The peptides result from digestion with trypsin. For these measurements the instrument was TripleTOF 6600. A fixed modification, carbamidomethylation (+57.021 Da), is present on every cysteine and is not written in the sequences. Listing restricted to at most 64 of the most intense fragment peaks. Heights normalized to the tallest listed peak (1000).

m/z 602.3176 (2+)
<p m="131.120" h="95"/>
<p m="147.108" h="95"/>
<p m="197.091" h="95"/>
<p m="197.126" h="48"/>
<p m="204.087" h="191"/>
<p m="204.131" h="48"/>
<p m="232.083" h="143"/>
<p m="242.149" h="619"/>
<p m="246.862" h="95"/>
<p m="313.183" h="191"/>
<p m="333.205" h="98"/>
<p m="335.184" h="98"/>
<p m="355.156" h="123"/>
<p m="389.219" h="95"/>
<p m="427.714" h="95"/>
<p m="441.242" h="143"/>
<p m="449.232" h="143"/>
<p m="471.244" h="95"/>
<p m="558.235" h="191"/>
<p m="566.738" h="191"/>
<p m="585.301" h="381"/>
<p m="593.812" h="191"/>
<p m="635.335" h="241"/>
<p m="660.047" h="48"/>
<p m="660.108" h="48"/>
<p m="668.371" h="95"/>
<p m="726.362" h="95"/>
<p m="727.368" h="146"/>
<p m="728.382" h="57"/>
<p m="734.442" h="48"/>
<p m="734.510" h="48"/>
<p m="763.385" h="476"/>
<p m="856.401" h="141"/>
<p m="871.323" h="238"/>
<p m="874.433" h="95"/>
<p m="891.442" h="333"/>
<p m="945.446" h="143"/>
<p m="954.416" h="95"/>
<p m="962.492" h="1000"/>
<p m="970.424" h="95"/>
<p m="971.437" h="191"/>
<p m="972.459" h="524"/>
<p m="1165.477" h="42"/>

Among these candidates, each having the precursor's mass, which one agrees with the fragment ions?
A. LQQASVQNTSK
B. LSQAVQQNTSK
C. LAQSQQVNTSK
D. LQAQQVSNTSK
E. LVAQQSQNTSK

Final answer: D, LQAQQVSNTSK.

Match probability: 99%
What each peak is:
b2 242.149
b3 313.183
y3 335.184
b4 441.242
y4 449.232
precursor-NH3^2+ 593.812
y6 635.335
b6 668.371
y7 763.385
y8-NH3 874.433
y8 891.442
y9-NH3 945.446
y9 962.492